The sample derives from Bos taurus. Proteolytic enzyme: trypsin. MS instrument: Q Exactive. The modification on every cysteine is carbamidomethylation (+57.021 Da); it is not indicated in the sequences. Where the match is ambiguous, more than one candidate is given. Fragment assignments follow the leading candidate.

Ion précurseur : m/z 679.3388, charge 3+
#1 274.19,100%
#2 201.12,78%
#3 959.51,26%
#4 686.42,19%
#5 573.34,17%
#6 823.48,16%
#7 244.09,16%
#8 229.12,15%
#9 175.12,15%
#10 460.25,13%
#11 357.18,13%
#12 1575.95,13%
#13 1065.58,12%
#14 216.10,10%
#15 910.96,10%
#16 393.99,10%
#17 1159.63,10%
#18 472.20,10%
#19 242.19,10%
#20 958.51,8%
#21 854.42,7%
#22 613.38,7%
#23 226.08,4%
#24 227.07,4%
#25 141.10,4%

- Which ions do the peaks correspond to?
  y(1)+ +R = 175.12; y(2)+ +V = 274.19; y(4)+ +AD = 460.25; y(5)+ +I = 573.34; y(6)+ +L = 686.42; y(7)+ +H = 823.48; y(9)+ +NQ = 1065.58; b(2)+ +DI = 229.12; b(3)+ +Q = 357.18; b(4)+ +D = 472.20; a(2)+ = 201.12; int QD-CO = 216.10; int QD = 244.09

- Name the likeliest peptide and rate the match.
  DIQDLQEENQHLIADVR, 0.99

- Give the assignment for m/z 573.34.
  At m/z 573.34: y(5)+, corresponding to the last 5 residues (IADVR), charge 1+.

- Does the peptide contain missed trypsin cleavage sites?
  Missed sites: 0.